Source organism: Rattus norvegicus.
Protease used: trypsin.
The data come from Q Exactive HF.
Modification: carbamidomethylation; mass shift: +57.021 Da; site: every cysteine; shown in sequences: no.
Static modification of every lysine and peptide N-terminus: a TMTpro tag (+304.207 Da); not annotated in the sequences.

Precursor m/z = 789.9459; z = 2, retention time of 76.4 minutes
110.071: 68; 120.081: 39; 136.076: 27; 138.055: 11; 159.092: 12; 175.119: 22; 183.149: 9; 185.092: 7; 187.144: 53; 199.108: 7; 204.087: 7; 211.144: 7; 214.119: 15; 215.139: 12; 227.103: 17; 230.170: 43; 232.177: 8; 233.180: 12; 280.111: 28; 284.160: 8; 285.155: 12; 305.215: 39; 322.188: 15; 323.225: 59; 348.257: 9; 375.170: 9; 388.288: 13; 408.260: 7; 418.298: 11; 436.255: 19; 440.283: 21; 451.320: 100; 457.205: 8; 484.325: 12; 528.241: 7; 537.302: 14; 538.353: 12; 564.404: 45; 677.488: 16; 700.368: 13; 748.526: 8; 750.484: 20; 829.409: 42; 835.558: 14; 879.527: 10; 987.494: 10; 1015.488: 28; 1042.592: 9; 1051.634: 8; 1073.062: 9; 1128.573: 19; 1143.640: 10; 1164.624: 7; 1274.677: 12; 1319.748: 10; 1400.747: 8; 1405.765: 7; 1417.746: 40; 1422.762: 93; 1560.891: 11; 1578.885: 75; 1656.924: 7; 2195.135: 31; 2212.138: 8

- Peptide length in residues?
  7 amino acid residues.

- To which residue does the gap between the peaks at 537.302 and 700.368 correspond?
  Gap 163.066: tyrosine (Y), residue mass 163.063.

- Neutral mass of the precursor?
  1577.877 Da [(m/z − 1.00728) × 2].

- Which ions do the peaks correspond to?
  immonium Y 136.076, immonium W 159.092, cleaved tag 305.215, a1 408.260, b1 436.255, y1 451.320, b2 537.302, y2 564.404, b3 700.368, y3 750.484, b4 829.409, y4 879.527, a5 987.494, b5 1015.488, y5 1042.592, b6 1128.573, y6 1143.640, precursor 1578.885

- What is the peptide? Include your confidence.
  MTYEWLK (confidence 0.99)